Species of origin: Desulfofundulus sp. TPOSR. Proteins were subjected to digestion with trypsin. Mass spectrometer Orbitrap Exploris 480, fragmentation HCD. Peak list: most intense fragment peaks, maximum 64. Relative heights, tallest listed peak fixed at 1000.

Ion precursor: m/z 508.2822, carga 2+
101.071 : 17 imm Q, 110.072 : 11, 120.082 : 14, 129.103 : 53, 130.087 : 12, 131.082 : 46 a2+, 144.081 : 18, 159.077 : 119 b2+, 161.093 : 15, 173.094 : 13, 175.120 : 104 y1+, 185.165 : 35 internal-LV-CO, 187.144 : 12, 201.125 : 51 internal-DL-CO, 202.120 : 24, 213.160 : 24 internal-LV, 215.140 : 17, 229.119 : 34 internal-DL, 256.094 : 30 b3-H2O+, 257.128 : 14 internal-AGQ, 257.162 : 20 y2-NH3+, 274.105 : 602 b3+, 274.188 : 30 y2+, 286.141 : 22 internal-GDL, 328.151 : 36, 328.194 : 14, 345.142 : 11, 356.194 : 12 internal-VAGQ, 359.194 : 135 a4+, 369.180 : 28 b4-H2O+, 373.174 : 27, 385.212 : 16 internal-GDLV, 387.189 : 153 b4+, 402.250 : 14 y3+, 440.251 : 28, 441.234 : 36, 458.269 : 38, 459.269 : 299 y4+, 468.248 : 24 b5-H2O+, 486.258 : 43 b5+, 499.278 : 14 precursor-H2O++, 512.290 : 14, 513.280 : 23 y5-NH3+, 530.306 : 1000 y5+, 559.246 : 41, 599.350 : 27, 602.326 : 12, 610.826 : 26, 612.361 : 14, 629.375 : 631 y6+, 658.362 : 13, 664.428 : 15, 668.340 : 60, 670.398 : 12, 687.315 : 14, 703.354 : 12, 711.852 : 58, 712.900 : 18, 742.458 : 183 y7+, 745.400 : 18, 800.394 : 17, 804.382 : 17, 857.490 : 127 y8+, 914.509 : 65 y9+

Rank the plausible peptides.
TGDLVAGQVR - confident, 99%